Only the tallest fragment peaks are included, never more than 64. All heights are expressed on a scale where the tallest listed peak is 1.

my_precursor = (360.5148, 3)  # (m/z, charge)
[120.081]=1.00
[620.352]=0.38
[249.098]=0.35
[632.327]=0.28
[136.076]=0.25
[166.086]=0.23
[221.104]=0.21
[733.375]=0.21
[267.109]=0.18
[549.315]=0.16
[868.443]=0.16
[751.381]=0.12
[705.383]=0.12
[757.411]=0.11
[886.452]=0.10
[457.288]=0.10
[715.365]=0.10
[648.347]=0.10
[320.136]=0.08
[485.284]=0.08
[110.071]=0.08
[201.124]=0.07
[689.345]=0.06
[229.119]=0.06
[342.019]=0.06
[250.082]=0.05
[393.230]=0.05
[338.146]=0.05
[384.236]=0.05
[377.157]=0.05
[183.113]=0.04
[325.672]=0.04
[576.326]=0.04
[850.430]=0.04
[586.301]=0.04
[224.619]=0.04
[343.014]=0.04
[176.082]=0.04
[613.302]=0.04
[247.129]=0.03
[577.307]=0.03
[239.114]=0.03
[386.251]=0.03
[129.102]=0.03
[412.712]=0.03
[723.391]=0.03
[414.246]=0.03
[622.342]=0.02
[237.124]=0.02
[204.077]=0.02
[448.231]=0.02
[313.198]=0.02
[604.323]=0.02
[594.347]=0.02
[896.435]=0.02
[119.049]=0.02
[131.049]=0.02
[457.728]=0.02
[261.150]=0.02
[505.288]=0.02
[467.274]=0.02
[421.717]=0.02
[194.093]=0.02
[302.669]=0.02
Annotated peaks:
m/z 166.09: y1+ +F
m/z 586.30: y4+ +RTY
m/z 267.11: b2+ +EH
m/z 338.15: b3+ +A
m/z 325.67: b6++ +GVR
m/z 751.38: b7+ +T
m/z 457.73: b8++ +Y
m/z 249.10: b2-H2O+
m/z 320.14: b3-H2O+
m/z 377.16: b4-H2O+
m/z 632.33: b6-H2O+
m/z 733.38: b7-H2O+
m/z 896.44: b8-H2O+
m/z 239.11: a2+
m/z 723.39: a7+
m/z 313.20: GVR internal
m/z 384.24: AGVR internal
m/z 414.25: GVRT internal
m/z 110.07: immonium H
m/z 120.08: immonium F
m/z 136.08: immonium Y
Peptide candidates:
1. EHAGVRTYF	0.99
Modified residues: none | Theoretical neutral mass: 1078.5196 Da | Precursor mass error: +2.8 ppm | Intensity explained: 54% | Bonds covered: 6 of 8 | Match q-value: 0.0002 | Protein match: Pleckstrin homology domain-containing family A member 6 (PLEKHA6, Q9Y2H5) | Position in protein: 129-137 | Protein's organism: Homo sapiens | Order not shown by the fragments: E1-H2, G4-V5

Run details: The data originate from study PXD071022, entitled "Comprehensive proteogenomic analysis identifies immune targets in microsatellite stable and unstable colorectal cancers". Species: Homo sapiens. Peptides analyzed as is, no protease digest. The mass spectrometer used for acquisition was Orbitrap Ascend.